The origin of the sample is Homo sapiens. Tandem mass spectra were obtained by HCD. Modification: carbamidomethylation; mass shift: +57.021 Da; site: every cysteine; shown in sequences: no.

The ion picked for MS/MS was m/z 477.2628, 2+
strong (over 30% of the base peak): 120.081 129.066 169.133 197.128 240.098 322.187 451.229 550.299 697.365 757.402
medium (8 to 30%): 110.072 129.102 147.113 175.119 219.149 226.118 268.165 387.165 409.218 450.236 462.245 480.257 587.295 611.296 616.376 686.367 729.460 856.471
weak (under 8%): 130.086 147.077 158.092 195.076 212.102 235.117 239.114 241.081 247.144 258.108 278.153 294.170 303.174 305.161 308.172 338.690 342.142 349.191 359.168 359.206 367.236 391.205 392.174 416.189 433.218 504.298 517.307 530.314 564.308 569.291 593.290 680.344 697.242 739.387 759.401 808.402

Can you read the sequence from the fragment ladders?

The precursor appears at m/z 477.2628 with charge 2+; its neutral mass is 952.511 Da.

With water plus a proton (19.018) as the starting point, the y ladder from the C-terminus reads:
y1 147.113: +128.095 = K
y2 278.153: +131.040 = M
y3 349.191: +71.038 = A
y4 450.236: +101.045 = T
y5 587.295: +137.059 = H
y6 686.367: +99.072 = V
y7 757.402: +71.035 = A
y8 856.471: +99.069 = V
From the end of the y ladder to the whole peptide (MH+): 97.05 = P

b series, read from the N-terminus, starting from a proton (1.007):
b2 197.128: +196.121 = a gap consistent with P + V
b3 268.165: +71.037 = A
b4 367.236: +99.071 = V
b5 504.298: +137.062 = H

Answer: the peptide is PVAVHTAMK, with calculated mass 952.516 Da.

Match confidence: almost certain, 99%
Fragment ions: imm. H (110.07) | y1-H2O (129.10) | y1-NH3 (130.09) | y1 (147.11) | a2 (169.13) | b2 (197.13) | b3 (268.17) | y2 (278.15) | b6-H2O++ (294.17) | b6++ (303.17) | internal AVH (308.17) | b7++ (338.69) | y3 (349.19) | b4 (367.24) | internal AVHT (409.22) | y4-NH3 (433.22) | y4 (450.24) | b5 (504.30) | y5-H2O (569.29) | y5 (587.30) | y6 (686.37) | y7-H2O (739.39) | y7 (757.40) | y8 (856.47)